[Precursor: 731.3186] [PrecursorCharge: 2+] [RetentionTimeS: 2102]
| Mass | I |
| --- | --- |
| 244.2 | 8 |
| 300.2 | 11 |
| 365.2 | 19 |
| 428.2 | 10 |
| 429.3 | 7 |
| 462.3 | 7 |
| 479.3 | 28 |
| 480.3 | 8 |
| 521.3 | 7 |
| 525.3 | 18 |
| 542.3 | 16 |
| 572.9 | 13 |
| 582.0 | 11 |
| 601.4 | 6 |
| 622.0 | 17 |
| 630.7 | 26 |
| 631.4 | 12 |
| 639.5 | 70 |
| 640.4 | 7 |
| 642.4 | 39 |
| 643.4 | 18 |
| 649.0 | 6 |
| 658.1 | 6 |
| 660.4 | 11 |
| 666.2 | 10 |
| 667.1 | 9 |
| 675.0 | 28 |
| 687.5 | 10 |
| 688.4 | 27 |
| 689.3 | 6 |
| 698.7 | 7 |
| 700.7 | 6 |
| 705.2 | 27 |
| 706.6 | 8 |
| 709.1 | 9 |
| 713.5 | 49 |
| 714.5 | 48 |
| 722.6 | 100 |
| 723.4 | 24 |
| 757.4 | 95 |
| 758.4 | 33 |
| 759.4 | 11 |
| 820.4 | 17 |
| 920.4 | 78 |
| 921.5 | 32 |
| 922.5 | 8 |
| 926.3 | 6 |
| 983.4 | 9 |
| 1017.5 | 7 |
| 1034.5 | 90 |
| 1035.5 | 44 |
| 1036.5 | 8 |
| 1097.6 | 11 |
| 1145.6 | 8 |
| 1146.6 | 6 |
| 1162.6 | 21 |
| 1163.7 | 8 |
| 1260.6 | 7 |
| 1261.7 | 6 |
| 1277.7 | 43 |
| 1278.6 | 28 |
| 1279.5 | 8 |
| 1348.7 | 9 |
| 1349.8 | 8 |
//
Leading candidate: IADQNYDYNSMK
Probability: 99%
Chemical formula: C62H92N16O23S
Precursor mass error: -1.1 ppm
Bond coverage: 9 of 11
Source protein: DUF1002 domain-containing protein (CD630_14960, Q18C18)
Protein's organism: Clostridioides difficile
Order taken from the database: S10-K12
What each peak is: y3 365.2; y4 479.3; y5 642.4; y6 757.4; y7 920.4; y8 1034.5; y9 1162.6; y9++ 582.0; y10 1277.7; y10++ 639.5; y11 1348.7; y11++ 675.0; b3 300.2; b4 428.2; b5 542.3; b7 820.4; b8 983.4; b9 1097.6; y4-NH3 462.3; y8-NH3 1017.5; y9-NH3 1145.6; y9-H2O++ 572.9; y10-NH3 1260.6; b5-NH3 525.3; b6-NH3 688.4; prec-H2O++ 722.6; y4 M+1 480.3; y5 M+1 643.4; b6-NH3 M+1 689.3; y6 M+1 758.4; y7 M+1 921.5; y8 M+1 1035.5; y9-NH3 M+1 1146.6; y9 M+1 1163.7; y10-NH3 M+1 1261.7; y10 M+1 1278.6; y11 M+1 1349.8

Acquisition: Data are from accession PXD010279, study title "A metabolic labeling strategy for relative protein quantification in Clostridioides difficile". The sample derives from Clostridioides difficile 630. Sample details: strain: 630Δerm; material: cells; extract: cytosolic protein fraction; medium: brain heart infusion (BHI) complex medium; time: late exponential phase; internal standard: 15N-labelled cells grown on 15N-CDCM. Proteins were subjected to digestion with trypsin. Instrument: LTQ Orbitrap Velos (fragmentation by CID). Fragments were measured at unit resolution, so match them within 0.5 m/z.